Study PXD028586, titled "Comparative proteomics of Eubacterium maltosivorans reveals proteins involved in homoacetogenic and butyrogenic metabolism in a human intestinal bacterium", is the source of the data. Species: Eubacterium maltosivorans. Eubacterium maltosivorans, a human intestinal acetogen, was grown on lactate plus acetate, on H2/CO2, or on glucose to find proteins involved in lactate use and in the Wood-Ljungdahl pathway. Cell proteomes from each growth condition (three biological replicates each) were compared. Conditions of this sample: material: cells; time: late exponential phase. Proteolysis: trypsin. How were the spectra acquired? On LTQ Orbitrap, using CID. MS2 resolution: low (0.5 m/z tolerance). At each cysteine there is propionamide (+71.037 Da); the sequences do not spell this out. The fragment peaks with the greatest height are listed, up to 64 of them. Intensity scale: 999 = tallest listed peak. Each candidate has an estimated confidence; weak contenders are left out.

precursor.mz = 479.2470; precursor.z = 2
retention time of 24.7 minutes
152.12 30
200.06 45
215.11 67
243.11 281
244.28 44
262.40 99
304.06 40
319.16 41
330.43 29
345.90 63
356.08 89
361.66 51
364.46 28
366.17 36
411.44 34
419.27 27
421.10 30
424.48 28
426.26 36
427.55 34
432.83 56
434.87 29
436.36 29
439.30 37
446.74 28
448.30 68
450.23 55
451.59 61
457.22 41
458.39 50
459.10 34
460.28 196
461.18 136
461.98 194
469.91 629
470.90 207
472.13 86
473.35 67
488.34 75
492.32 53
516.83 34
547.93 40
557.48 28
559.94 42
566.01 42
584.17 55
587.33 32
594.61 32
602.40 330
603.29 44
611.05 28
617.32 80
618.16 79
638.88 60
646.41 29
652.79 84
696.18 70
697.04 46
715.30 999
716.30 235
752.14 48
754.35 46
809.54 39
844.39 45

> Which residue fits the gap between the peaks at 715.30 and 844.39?
A residue mass of 129.04, that of glutamate (E), matches the observed gap of 129.09.

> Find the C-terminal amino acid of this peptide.
That is lysine (K).

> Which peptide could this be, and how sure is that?
* LEINPEDK, near certain

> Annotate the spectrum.
215.11: a2
243.11: b2
262.40: y2
356.08: b3
469.91: parent-H2O^2
488.34: y4
584.17: y5-H2O
602.40: y5
603.29: y5 M+1
696.18: b6
715.30: y6
716.30: y6 M+1
844.39: y7

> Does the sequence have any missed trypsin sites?
No.

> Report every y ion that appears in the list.
y2, y4, y5, y6 and y7.

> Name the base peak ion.
m/z 715.30 is identified as y6, representing the last 6 residues (INPEDK), charge 1+.

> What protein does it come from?
Electron transfer flavoprotein subunit alpha/FixB family protein (CPZ25_015220, A0A4P9CCM2), residues 128 to 135.